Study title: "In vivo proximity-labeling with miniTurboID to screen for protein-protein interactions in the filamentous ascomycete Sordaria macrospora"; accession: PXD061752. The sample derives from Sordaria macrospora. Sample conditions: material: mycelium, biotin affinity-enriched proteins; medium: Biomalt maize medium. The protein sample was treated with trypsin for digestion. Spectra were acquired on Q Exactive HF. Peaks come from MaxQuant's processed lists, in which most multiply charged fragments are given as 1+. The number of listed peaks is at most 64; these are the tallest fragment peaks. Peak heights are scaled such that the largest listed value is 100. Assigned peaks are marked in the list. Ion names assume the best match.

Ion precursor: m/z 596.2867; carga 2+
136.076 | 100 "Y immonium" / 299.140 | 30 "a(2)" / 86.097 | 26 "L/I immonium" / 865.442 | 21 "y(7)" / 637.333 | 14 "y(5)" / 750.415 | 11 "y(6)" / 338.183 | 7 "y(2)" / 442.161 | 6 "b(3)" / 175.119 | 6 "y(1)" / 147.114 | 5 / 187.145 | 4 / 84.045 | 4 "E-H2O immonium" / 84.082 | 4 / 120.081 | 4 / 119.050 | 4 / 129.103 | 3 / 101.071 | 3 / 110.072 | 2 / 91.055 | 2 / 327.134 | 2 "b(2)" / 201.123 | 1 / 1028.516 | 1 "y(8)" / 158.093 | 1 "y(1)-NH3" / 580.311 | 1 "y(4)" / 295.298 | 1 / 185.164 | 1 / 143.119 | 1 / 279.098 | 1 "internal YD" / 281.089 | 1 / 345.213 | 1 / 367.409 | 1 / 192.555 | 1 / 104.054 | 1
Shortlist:
1. YYDLGLEYR - 0.99
Mods: none
Calculated monoisotopic mass: 1190.5608 Da
Precursor error: -1.6 ppm
Matched intensity: 85%
Bond coverage: 7 of 8
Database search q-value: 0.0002
Protein's organism: Sordaria macrospora
Observed mass: 1190.559 Da
Order not fixed by the main ion series: L6-E7